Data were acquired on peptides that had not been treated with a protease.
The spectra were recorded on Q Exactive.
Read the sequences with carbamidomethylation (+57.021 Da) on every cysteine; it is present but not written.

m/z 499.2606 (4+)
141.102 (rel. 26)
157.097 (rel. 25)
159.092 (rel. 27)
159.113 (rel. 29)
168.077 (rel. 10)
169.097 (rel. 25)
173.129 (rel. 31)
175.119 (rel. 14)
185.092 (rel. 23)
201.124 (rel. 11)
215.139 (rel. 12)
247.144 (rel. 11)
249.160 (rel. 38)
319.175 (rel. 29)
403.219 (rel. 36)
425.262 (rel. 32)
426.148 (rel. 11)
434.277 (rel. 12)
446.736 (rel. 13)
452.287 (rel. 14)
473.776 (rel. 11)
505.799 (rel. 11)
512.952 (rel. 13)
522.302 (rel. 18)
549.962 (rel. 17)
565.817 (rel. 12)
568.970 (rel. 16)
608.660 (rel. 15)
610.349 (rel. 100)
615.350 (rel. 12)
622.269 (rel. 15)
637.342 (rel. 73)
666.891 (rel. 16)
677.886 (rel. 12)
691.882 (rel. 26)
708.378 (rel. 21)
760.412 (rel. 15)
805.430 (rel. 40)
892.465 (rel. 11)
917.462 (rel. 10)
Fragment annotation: 175.119: y1 +R, 425.262: y3 +HI, 637.342: y5 +PD, 319.175: y5^2+, 708.378: y6 +A, 805.430: y7 +P, 403.219: y7^2+, 892.465: y8 +S, 446.736: y8^2+, 452.287: b4-H2O, 615.350: b5-H2O, 215.139: a2, 159.092: imm W
Best match: EIKVYWDAPSPAPDHIR
Confidence: 90%
Theoretical neutral mass: 1993.0058 Da
Share of listed intensity explained: 37%
Backbone bonds with an ion: 6 of 16
Protein's organism: Mus musculus
Neutral mass: 1993.013 Da